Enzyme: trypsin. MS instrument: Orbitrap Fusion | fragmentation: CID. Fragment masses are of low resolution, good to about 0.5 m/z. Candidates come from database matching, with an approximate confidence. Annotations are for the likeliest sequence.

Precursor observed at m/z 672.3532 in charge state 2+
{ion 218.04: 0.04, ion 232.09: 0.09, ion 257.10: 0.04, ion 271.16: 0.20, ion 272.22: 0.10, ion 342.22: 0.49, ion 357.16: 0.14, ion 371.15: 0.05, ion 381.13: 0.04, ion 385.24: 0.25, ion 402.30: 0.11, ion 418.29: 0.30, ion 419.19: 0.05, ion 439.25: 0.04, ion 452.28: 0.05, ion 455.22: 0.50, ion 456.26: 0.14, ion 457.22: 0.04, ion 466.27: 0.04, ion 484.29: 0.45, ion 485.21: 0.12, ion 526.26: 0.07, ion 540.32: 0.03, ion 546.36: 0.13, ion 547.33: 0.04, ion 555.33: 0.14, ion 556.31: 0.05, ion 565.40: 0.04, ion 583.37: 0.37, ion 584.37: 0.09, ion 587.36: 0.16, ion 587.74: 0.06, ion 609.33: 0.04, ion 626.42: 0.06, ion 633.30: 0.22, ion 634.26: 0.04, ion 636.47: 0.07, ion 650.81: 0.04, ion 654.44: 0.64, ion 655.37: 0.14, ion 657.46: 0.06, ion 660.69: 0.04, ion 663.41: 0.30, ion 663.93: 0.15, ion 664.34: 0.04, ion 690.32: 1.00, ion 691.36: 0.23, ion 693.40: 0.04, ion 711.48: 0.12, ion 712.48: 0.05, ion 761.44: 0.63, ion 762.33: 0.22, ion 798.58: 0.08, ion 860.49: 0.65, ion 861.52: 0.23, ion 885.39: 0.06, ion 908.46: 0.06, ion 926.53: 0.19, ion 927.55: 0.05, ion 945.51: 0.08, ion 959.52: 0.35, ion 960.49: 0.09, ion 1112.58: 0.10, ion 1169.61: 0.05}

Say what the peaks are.
232.09 y2 +GR | 418.29 y3 +W | 546.36 y4 +Q | 633.30 y5 +S | 690.32 y6 +G | 761.44 y7 +A | 381.13 y7^2+ | 860.49 y8 +V | 959.52 y9 +V | 385.24 b4 | 484.29 b5 +V | 583.37 b6 +V | 654.44 b7 +A | 711.48 b8 +G | 798.58 b9 +S | 926.53 b10 +Q | 1112.58 b11 +W | 466.27 b5-H2O | 565.40 b6-H2O | 636.47 b7-H2O | 693.40 b8-H2O | 908.46 b10-H2O | 357.16 a4 | 626.42 a7 | 663.41 p-H2O^2+ | 419.19 y3 iso1 | 485.21 b5 iso1 | 547.33 y4 iso1 | 584.37 b6 iso1 | 634.26 y5 iso1 | 655.37 b7 iso1 | 691.36 y6 iso1 | 712.48 b8 iso1 | 762.33 y7 iso1 | 861.52 y8 iso1 | 927.55 b10 iso1 | 960.49 y9 iso1

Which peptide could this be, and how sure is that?
VGDIVVAGSQWGR
Certainty: 0.99

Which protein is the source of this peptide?
Translation initiation factor IF-2, chloroplastic (AB1Y20_008484, A0AB34IRM9), residues 491 to 503.

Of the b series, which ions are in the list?
b4, b5, b6, b7, b8, b9, b10 and b11.